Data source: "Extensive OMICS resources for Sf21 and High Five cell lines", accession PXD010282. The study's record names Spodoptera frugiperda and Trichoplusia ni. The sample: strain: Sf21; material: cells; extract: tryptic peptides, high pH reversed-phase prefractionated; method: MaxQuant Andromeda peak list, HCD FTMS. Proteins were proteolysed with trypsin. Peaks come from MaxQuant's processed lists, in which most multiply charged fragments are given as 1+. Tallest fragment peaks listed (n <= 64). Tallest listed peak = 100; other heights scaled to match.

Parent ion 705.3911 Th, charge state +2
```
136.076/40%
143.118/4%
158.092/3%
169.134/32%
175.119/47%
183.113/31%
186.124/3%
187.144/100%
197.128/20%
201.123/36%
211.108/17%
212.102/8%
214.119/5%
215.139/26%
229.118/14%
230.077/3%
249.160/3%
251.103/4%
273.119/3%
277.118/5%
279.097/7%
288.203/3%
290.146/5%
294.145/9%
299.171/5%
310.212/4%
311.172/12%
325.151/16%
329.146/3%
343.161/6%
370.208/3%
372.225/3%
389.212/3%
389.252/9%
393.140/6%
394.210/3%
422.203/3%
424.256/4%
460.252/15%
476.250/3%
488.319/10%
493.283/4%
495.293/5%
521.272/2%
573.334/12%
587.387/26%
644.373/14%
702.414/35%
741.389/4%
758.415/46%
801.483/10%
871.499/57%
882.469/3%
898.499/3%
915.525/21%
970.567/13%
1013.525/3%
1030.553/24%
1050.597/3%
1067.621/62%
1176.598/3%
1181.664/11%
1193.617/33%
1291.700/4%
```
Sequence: EVNPVINAIAVDR 99%
Error: +0.2 ppm; Matched intensity: 53%; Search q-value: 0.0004
Interpreted peaks: 1067.621 [y10+], 871.499 [y8+], 175.119 [y1+], 758.415 [y7+], 201.123 [a2+], 169.134 [internal PV-CO], 197.128 [internal PV], 211.108 [b2-H2O+], 325.151 [b3-H2O+], 460.252 [y4+], 644.373 [y6+], 229.118 [b2+], 970.567 [y9+], 311.172 [internal VNP], 573.334 [y5+], 1181.664 [y11+], 212.102 [internal NP], 343.161 [b3+], 299.171 [internal INA], 290.146 [y2+], 214.119 [internal VN], 495.293 [internal PVINA], 424.256 [internal NPVI], 741.389 [y7-NH3+], 310.212 [internal PVI], 273.119 [y2-NH3+], 158.092 [y1-NH3+], 422.203 [b4-H2O+], 186.124 [internal VN-CO], 370.208 [internal NAIA], 1050.597 [y10-NH3+], 389.212 [y3+], 521.272 [b5-H2O+]